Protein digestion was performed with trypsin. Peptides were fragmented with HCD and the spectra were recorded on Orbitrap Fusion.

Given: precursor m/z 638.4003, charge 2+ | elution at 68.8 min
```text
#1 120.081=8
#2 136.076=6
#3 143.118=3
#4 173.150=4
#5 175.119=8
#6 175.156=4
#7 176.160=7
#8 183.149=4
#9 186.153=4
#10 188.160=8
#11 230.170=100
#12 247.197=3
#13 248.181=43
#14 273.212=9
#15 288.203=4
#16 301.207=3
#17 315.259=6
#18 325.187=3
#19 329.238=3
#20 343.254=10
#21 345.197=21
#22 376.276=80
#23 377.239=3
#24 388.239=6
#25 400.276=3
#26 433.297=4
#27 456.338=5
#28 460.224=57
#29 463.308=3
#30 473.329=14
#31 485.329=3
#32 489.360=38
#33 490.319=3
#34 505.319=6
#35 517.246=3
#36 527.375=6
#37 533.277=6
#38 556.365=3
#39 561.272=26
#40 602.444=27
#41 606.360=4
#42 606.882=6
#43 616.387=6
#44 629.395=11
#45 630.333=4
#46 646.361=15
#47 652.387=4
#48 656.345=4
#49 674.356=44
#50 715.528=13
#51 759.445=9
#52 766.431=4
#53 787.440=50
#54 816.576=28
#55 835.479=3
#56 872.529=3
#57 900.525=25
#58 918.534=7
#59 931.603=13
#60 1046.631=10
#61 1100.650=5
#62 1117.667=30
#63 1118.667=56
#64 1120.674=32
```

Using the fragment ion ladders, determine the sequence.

For the precursor at m/z 638.4003 in charge state 2+, the neutral mass is 1274.786 Da.

Reading from the C-terminal end, the y series starts at water plus a proton (19.018):
y1 376.276: +357.258 = K(+229.16)
y2 489.360: +113.084 = L/I
y3 602.444: +113.084 = L/I
y4 715.528: +113.084 = L/I
y5 816.576: +101.048 = T
y6 931.603: +115.027 = D
Mass difference, last y ion to MH+: 344.19 = D with the terminal +229.16

The b series goes from the N-terminus, and its starting value is a proton (1.007):
b1 345.197: +344.190 = D with the terminal +229.16
b2 460.224: +115.027 = D
b3 561.272: +101.048 = T
b4 674.356: +113.084 = L/I
b5 787.440: +113.084 = L/I
b6 900.525: +113.085 = L/I
Last b ion to whole peptide (MH+, less water): 357.26 = K(+229.16)

Assigned peptide (tmt)-DDTLLLK(tmt), theoretical mass 1274.785 Da. The masses do not tell L from I, so that choice is not read from the ladders.

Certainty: 0.99
Peak annotations: 230.17 cleaved tag | 345.20 b1 | 376.28 y1 | 400.28 y5-NH3²⁺ | 460.22 b2 | 489.36 y2 | 533.28 a3 | 561.27 b3 | 602.44 y3 | 629.40 parent-H2O²⁺ | 646.36 a4 | 656.35 b4-H2O | 674.36 b4 | 715.53 y4 | 759.45 a5 | 787.44 b5 | 816.58 y5 | 872.53 a6 | 900.53 b6 | 931.60 y6